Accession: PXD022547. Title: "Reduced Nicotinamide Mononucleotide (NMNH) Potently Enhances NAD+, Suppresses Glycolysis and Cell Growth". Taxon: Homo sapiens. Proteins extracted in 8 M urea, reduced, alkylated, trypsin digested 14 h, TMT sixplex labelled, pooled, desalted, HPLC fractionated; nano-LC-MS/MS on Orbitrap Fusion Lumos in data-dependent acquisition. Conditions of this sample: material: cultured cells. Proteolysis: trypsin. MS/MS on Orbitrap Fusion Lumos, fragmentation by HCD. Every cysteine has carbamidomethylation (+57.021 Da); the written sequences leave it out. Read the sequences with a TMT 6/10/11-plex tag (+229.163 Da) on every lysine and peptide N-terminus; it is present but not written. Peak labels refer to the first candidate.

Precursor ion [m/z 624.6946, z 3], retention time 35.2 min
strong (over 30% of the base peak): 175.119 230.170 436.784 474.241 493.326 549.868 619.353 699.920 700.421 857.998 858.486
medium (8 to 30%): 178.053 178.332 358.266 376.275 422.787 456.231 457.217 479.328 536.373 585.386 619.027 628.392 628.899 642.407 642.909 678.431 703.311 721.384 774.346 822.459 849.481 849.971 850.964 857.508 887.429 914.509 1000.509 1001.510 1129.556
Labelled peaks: 175.119 (y1 +R), 474.241 (y4 +QGN), 703.311 (y6 +ND), 774.346 (y7 +A), 887.429 (y8 +I), 1000.509 (y9 +I), 1129.556 (y10 +E), 436.784 (b4++), 493.326 (b5++ +I), 549.868 (b6++ +I), 585.386 (b7++ +A), 642.407 (b8++ +N), 699.920 (b9++ +D), 849.481 (b12++ +QGN), 456.231 (y4-H2O), 457.217 (y4-NH3), 230.170 (tag ion), 642.909 (b8++ isotope), 1001.510 (y9 isotope)
Rank 1: GKVEIIANDQGNR
How sure: firm, 99%
Modified residues: only the fixed ones; Molecular formula: C74[13C]8H140N22[15N]2O25; Error: -0.6 ppm; Matched intensity: 52%; Termini: one end was not made by the enzyme